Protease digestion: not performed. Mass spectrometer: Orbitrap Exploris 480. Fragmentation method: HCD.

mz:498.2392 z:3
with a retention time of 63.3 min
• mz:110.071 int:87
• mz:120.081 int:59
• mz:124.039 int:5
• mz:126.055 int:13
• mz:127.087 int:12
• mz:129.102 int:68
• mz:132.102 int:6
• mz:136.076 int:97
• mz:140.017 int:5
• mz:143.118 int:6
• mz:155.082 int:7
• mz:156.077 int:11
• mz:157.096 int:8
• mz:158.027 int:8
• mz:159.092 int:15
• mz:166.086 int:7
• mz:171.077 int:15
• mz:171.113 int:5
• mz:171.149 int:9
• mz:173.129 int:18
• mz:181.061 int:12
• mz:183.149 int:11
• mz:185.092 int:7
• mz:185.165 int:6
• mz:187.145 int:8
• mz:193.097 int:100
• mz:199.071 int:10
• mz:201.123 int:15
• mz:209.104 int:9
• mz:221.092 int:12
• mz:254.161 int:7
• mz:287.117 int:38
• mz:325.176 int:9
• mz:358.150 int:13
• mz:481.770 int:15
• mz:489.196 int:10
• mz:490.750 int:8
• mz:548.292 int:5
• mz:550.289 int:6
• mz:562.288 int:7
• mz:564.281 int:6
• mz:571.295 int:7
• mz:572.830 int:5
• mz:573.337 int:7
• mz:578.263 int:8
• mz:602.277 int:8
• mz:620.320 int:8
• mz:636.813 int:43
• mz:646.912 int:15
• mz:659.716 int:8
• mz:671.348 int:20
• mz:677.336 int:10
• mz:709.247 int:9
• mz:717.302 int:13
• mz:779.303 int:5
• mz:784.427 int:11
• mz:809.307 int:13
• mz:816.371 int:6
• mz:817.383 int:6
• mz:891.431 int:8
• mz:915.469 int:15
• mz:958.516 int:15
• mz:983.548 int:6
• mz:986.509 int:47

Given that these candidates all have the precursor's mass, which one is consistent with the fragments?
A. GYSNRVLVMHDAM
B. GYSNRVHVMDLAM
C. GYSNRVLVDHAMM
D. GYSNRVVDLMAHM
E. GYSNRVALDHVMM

Option D, GYSNRVVDLMAHM.

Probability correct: 99%
What each peak is:
| m/z | ion |
|---|---|
| 287.12 | y2 +HM |
| 358.15 | y3 +A |
| 489.20 | y4 +M |
| 602.28 | y5 +L |
| 717.30 | y6 +D |
| 816.37 | y7 +V |
| 636.81 | y11^2+ |
| 221.09 | b2 +GY |
| 578.26 | b5 +SNR |
| 677.34 | b6 +V |
| 891.43 | b8 +VD |
| 986.51 | b9-18 |
| 193.10 | a2 |
| 209.10 | internal-AH |
| 110.07 | imm. H |
| 136.08 | imm. Y |